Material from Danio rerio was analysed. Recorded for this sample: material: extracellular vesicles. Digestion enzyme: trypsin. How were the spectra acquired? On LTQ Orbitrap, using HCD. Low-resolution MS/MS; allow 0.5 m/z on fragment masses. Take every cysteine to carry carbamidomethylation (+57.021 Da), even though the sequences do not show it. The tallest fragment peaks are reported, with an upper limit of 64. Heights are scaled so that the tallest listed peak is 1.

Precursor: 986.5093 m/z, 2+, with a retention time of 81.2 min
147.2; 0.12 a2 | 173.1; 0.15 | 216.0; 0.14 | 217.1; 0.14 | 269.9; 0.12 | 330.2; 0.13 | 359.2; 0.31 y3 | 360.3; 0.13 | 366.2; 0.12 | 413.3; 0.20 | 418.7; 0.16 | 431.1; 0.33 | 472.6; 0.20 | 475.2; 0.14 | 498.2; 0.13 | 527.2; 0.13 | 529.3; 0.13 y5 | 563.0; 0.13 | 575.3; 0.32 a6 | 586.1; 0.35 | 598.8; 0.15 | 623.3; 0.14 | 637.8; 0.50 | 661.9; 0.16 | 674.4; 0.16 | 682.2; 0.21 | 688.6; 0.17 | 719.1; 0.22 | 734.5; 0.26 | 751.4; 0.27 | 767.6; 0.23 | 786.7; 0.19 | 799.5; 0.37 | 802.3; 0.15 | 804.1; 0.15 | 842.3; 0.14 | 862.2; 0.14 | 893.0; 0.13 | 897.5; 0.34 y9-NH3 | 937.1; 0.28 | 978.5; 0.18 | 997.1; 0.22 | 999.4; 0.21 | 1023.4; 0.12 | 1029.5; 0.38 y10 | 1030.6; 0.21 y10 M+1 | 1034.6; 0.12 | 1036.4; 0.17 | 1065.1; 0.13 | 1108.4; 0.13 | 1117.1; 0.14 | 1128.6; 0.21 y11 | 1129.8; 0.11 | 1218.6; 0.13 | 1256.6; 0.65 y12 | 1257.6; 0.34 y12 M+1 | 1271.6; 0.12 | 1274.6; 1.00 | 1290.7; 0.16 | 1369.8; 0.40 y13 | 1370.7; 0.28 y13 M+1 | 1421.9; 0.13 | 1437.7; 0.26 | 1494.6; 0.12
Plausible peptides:
* SSNSNIIQVDQSGLGLPSR (0.99)
Modified residues: none
Mass error: +1.0 ppm
Matched intensity: 27%
Protein match: Endothelin-converting enzyme 1 (ece1, A0A8M1NC81)
Neutral mass: 1971.004 Da
Order not fixed by the main ion series: S1-I6, D10-L14, G15-L16, P17-R19